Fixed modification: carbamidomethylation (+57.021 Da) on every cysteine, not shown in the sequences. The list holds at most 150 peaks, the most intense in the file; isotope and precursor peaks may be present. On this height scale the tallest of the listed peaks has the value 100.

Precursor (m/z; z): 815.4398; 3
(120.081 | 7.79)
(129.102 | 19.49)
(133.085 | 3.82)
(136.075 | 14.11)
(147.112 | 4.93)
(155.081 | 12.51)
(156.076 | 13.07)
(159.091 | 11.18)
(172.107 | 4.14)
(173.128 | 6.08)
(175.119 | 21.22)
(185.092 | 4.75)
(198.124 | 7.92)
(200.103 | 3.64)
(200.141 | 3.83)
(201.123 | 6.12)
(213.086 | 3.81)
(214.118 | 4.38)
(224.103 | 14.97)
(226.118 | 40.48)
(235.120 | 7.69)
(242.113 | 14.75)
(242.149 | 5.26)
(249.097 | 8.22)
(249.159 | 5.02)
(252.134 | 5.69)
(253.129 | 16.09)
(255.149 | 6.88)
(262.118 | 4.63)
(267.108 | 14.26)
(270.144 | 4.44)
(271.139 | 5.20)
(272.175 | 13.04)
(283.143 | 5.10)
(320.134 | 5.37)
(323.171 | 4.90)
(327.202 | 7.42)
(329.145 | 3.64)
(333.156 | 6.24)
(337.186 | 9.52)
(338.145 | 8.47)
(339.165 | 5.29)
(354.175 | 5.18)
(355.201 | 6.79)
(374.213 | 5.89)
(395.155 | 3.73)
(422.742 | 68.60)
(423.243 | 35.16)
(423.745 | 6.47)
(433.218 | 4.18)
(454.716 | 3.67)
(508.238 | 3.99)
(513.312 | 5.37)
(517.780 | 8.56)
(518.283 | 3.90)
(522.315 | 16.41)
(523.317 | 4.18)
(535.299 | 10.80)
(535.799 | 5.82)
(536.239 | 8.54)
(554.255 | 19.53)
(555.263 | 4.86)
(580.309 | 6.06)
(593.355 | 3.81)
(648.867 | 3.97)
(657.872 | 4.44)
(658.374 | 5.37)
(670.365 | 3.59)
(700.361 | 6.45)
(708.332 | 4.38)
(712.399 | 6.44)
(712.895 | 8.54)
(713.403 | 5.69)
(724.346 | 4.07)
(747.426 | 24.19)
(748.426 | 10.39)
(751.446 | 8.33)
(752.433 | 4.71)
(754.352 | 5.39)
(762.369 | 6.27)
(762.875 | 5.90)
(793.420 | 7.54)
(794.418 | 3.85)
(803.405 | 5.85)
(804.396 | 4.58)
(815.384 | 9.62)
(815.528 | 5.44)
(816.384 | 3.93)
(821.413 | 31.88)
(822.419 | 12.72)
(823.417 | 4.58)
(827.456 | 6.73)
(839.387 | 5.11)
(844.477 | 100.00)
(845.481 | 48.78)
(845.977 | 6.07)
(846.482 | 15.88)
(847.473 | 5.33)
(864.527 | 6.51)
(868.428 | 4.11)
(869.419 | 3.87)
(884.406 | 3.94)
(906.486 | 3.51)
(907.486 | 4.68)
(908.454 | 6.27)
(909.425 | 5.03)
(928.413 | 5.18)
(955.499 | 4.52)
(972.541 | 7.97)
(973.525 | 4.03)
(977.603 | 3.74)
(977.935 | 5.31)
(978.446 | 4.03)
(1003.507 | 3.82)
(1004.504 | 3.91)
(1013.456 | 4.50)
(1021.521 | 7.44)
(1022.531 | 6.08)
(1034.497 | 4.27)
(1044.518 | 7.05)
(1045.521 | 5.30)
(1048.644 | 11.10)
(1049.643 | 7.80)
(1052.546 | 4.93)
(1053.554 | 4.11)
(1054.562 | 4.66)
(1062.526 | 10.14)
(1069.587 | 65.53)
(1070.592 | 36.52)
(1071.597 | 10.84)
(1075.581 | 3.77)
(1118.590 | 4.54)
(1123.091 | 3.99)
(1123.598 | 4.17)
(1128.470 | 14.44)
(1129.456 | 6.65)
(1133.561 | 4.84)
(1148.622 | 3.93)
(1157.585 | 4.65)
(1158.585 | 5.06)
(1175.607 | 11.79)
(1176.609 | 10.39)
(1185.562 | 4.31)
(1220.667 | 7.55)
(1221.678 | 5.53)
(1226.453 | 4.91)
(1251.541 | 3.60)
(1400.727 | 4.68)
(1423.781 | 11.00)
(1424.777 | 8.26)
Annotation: 175.119 y1, 522.315 y4, 747.426 y6, 374.213 y6²⁺, 844.477 y7, 422.742 y7²⁺, 972.541 y8, 1069.587 y9, 535.299 y9²⁺, 1423.781 y13, 712.399 y13²⁺, 201.123 b2, 355.201 b4, 908.454 b10, 1021.521 b11, 1118.590 b12, 1175.607 b13, 827.456 y7-NH3, 955.499 y8-NH3, 337.186 b4-H2O, 1003.507 b11-H2O, 1004.504 b11-NH3, 1157.585 b13-H2O, 1158.585 b13-NH3, 173.128 a2, 327.202 a4, 155.081 internal PG, 185.092 internal SP, 198.124 internal QP-CO, 224.103 internal SPG-H2O, 226.118 internal QP, 242.113 internal SPG, 252.134 internal PGP, 283.143 internal QPG, 323.171 internal PQP, 329.145 internal GPSS, 339.165 internal SPGP, 554.255 internal PGPSSQ, 580.309 internal PGSLPQ, 670.365 internal PPQPLH, 423.243 y7²⁺ isotope, 423.745 y7²⁺ 2nd isotope, 523.317 y4 isotope, 535.799 y9²⁺ isotope, 555.263 internal PGPSSQ isotope, 712.895 y13²⁺ isotope, 713.403 y13²⁺ 2nd isotope, 748.426 y6 isotope, 845.481 y7 isotope, 846.482 y7 2nd isotope, 1022.531 b11 isotope, 1070.592 y9 isotope, 1071.597 y9 2nd isotope, 1176.609 b13 isotope, 1424.777 y13 isotope
Hits:
1. LSPGPSSQPGLPGSLPQPPQPLHR | confident
Monoisotopic mass: 2443.2972 Da; Share of listed intensity explained: 57%; Backbone bonds with an ion: 12 of 23; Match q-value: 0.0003; Protein match: Protein capicua homolog (CIC, Q96RK0); Neutral mass: 2443.298 Da; Order not shown by the fragments: L1-S2, P3-G4, P5-G10, S14-L15, P19-Q20, P21-H23

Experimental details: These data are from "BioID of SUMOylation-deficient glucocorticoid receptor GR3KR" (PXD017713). This one is from Homo sapiens. The sample: strain: Flp-In 293 T-REx; material: cells; genotype: BirA*-GR3KR SUMOylation-deficient glucocorticoid receptor (K277,293,703R), tetracycline-inducible; treatment: dexamethasone; time: 6 h; extract: Strep-Tactin biotin pull-down. Proteins were proteolysed with trypsin. Measured on LTQ Orbitrap Elite (HCD).